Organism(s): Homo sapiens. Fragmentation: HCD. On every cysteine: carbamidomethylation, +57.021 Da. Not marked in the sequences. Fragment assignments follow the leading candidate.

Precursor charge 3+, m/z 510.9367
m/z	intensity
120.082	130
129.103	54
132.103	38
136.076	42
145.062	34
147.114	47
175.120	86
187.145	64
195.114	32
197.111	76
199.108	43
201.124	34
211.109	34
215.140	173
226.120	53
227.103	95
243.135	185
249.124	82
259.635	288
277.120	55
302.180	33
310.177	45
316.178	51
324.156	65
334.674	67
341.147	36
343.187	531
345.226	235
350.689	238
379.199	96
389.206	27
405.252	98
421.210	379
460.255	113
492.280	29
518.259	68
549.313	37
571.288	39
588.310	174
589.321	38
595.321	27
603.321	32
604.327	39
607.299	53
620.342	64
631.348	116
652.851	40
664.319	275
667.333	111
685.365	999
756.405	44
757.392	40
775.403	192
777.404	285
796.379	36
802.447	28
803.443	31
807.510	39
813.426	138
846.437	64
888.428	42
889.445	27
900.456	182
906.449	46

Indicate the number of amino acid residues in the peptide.
Number of residues: 15.

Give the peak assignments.
y6 685.37; y6²⁺ 343.19; b4 421.21; y3 345.23; b8 775.40; y9 900.46; y5 588.31; y8 813.43; b6 631.35; y4 460.26; PPPL internal 405.25; b2 227.10; y1 175.12; b5 518.26; y6-NH3²⁺ 334.67; b3 324.16; b9 846.44; PQ internal 226.12; y7 756.41; a2 199.11; y13²⁺ 652.85; b8-H2O 757.39; y5-NH3 571.29; y12²⁺ 604.33; PQD internal 341.15; SG internal 145.06; LS internal 201.12; PP internal 195.11; PPPLS internal 492.28; y12-H2O²⁺ 595.32

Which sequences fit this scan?
* PEPPPLSGAPQDGIR (high)